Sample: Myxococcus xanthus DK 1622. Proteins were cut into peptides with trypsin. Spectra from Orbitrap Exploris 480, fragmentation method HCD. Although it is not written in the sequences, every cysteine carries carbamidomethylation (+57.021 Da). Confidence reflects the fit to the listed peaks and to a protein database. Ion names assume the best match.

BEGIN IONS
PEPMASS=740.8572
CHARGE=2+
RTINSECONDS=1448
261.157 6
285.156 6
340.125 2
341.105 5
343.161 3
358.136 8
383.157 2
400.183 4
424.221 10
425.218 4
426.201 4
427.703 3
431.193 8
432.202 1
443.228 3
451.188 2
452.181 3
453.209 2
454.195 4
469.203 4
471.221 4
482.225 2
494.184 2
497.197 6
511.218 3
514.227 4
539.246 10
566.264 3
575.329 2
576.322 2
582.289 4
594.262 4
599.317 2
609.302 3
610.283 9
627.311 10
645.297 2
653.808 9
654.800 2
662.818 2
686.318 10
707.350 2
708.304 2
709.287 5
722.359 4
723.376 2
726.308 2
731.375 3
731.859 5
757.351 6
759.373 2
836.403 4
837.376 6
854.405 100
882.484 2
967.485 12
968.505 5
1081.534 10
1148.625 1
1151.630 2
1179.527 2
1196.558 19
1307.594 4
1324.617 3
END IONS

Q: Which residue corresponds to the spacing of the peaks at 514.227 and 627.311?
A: The distance between the peaks is 113.084, which fits the residue mass of leucine or isoleucine (L/I), 113.084.

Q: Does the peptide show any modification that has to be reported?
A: No reportable modification.

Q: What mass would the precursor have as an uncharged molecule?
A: From (m/z − 1.00728) × 2 we get 1479.700 Da.

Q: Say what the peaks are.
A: 261.157 (y2 +NK), 424.221 (y3 +Y), 539.246 (y4 +D), 686.318 (y5 +F), 757.351 (y6 +A), 854.405 (y7 +P), 427.703 (y7(2+)), 967.485 (y8 +L), 1081.534 (y9 +N), 1196.558 (y10 +D), 1324.617 (y11 +Q), 662.818 (y11(2+)), 285.156 (b3 +GVQ), 400.183 (b4 +D), 514.227 (b5 +N), 627.311 (b6 +L), 836.403 (y7-18), 837.376 (y7-17), 1179.527 (y10-17), 1307.594 (y11-17), 653.808 (y11-18(2+)), 383.157 (b4-17), 497.197 (b5-17), 609.302 (b6-18), 610.283 (b6-17), 599.317 (a6), 731.859 (p-18(2+)), 343.161 (int VQD), 358.136 (int QDN), 431.193 (int PAFD), 471.221 (int QDNL), 708.304 (int PAFDYN)

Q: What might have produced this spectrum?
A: GVQDNLPAFDYNK
Certainty: 0.99

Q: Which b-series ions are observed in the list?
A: b3, b4, b5 and b6.

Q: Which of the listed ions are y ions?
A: y2, y3, y4, y5, y6, y7, y8, y9, y10 and y11.